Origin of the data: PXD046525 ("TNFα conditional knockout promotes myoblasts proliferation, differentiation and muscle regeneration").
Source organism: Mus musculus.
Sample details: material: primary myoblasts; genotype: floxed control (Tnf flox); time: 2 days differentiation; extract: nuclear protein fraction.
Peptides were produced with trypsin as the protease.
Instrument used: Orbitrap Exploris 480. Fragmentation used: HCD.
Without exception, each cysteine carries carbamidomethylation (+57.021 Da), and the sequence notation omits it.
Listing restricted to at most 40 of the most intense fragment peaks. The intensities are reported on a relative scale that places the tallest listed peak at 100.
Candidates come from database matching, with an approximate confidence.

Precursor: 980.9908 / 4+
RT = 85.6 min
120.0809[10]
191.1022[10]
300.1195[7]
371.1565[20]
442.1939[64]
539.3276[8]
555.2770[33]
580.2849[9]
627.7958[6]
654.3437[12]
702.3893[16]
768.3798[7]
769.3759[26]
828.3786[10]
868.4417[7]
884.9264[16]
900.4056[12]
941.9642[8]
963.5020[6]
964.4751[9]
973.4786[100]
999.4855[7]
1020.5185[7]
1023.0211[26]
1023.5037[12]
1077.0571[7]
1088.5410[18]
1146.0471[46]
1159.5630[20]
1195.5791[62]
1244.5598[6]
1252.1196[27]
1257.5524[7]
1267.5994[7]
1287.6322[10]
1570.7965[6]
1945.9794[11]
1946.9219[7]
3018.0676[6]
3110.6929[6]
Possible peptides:
  THGVDHLTYTELCQLLLQNDPSLLPDICLHYNK - 60%
  something unlisted - 40%
What each peak is:
- y9++, 580.2849
- b11++, 627.7958
- b14++, 828.3786
- b15++, 884.9264
- y17++, 1020.5185
- y18++, 1077.0571
- y9+, 1159.5630